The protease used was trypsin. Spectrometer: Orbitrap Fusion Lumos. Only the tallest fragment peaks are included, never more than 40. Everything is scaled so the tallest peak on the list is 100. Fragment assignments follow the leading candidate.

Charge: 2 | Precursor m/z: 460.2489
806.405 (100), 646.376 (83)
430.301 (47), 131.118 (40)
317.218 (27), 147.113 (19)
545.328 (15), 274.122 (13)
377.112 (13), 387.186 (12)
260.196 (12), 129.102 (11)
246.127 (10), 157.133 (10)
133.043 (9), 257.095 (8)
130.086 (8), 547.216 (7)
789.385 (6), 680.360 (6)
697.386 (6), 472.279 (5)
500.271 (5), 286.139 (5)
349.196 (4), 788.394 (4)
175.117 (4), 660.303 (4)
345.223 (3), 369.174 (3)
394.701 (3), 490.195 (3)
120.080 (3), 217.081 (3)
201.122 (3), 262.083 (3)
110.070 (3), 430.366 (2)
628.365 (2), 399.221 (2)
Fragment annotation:
147.113: y1
260.196: y2
317.218: y3
430.301: y4
545.328: y5
646.376: y6
806.405: y7
274.122: b2
490.195: b4
660.303: b6
129.102: y1-H2O
130.086: y1-NH3
628.365: y6-H2O
788.394: y7-H2O
789.385: y7-NH3
394.701: y7-H2O++
246.127: a2
217.081: internal TD
262.083: internal C[Carbamidomethyl]T
286.139: internal DLG
377.112: internal C[Carbamidomethyl]TD
387.186: internal TDLG
399.221: internal DLGL
133.043: imm. C(cam)
Top hit: LC[Carbamidomethyl]TDLGLK
Chance of being right: 0.50
Next best: LC[Carbamidomethyl]TDIGLK - 0.50
Precursor neutral mass: 918.483 Da